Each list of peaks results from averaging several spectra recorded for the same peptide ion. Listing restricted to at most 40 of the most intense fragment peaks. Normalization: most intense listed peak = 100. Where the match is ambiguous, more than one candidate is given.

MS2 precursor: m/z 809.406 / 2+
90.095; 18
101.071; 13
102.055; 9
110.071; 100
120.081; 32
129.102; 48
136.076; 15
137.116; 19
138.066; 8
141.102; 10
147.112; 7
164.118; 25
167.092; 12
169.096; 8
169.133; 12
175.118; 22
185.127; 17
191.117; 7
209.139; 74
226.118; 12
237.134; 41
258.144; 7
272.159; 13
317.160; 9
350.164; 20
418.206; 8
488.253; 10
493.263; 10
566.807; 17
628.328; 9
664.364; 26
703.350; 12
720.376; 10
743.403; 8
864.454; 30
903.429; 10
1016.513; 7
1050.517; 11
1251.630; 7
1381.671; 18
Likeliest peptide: HVMSIADHVVQESR[Label:13C(6)15N(4)] (0.90)
Formula: C61[13C]6H110N18[15N]4O22S | Monoisotopic mass: 1616.7968 Da | Bond coverage: 6 of 13 | Species: Escherichia coli | Order not fixed by the main ion series: H1-V2, M3-I5, A6-D7, H8-V9, V10-E12
Peak labels: 101.07 is imm. Q | 102.06 is imm. E | 110.07 is imm. H | 185.13 is y1 | 209.14 is a2 | 237.13 is b2 | 272.16 is y2 | 350.16 is b3-H2O | 628.33 is y5 | 864.45 is y7 | 1050.52 is y9 | 1381.67 is y12

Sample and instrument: The sample under study is from Escherichia coli. Fragmentation technique: HCD.